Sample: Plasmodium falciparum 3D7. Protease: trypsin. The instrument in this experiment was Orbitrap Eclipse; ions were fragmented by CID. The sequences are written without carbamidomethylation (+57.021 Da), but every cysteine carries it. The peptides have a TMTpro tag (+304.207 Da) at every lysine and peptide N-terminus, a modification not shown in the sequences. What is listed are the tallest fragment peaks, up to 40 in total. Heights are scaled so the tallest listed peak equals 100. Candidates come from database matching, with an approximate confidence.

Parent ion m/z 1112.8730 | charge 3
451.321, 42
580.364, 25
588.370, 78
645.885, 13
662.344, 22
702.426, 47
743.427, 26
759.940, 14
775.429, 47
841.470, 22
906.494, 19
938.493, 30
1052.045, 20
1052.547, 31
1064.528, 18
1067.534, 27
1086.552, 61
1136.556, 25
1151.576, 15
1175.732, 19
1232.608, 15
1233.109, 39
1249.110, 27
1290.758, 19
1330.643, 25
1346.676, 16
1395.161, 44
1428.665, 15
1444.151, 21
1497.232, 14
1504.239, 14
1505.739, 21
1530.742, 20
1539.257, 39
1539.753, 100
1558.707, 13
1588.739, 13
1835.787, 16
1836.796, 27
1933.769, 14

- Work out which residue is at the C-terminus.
  Lysine, K.

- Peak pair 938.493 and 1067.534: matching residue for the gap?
  Delta = 129.041; match: glutamate (E) (residue mass 129.043).

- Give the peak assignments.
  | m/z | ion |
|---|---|
| 451.321 | y1+ |
| 580.364 | y2+ |
| 743.427 | y3+ |
| 1175.732 | y4+ |
| 588.370 | y4++ |
| 1290.758 | y5+ |
| 645.885 | y5++ |
| 702.426 | y6++ |
| 759.940 | y7++ |
| 841.470 | y8++ |
| 1052.045 | y11++ |
| 1395.161 | y16++ |
| 662.344 | b3+ |
| 775.429 | b4+ |
| 938.493 | b5+ |
| 1067.534 | b6+ |
| 1933.769 | b12+ |
| 1086.552 | y12-H3PO4++ |
| 1232.608 | y14-H3PO4++ |
| 1136.556 | b7-H3PO4+ |
| 1428.665 | b9-H3PO4+ |
| 1835.787 | b12-H3PO4+ |
| 1052.547 | y11++ iso1 |
| 1233.109 | y14-H3PO4++ iso1 |
| 1836.796 | b12-H3PO4+ iso1 |

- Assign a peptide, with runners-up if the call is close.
  NENIYES(+79.97)YEEYDIDKYEK (99%)

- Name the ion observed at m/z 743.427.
  Assignment for m/z 743.427: y3+, i.e. the last 3 residues (YEK), charge 1+.